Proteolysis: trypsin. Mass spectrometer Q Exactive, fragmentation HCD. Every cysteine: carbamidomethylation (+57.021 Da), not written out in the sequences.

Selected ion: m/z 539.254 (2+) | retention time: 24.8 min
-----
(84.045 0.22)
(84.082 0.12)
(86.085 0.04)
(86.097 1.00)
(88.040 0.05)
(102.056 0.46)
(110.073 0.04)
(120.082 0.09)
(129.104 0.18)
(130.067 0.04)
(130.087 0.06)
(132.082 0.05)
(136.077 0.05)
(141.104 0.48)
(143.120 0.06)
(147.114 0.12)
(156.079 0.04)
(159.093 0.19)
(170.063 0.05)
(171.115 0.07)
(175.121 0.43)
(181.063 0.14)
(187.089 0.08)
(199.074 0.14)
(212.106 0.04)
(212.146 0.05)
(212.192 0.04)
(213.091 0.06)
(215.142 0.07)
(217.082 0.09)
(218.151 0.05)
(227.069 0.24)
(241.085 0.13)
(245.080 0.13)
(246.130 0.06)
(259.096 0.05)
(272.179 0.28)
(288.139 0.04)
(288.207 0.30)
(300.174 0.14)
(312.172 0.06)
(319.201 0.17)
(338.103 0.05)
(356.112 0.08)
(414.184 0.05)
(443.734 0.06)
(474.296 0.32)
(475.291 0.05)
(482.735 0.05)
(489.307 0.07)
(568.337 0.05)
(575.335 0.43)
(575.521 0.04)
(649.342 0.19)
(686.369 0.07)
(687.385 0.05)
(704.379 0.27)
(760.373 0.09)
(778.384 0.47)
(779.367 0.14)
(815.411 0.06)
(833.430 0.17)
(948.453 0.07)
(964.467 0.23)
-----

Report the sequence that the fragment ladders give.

The precursor sits at m/z 539.254 with charge 2+, so the neutral mass is 1076.493 Da.

y series, C-terminal end first, starting from the mass of water plus a proton (19.018):
y1 175.121: +156.103 = R
y2 288.207: +113.086 = L/I
y4 575.335: +287.128 = a mass that would fit M + R, or T + W
y5 704.379: +129.044 = E
y6 833.430: +129.051 = E
y7 948.453: +115.023 = D
Final y -> MH+: 129.05 = E

What the steps support is EDEE<gap 287.128>LR; they leave the rest open. Read L as L or I.

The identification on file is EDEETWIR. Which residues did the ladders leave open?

287.128 = TW (calculated 287.127)
Peptide mass: 1076.477 Da (calculated).

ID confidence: very strong
Fragment assignments:
86.097  Imm-L/I
102.056  a1
175.121  y1
575.335  y4
288.207  y2
272.179  internal WI-CO
704.379  y5
227.069  b2-H2O
84.045  Imm-E-H2O
159.093  Imm-W
833.430  y6
300.174  internal WI
245.080  b2
241.085  internal EE-H2O
217.082  a2
356.112  b3-H2O
948.453  y7
686.369  y5-H2O
815.411  y6-H2O
259.096  internal EE
88.040  Imm-D
288.139  internal TW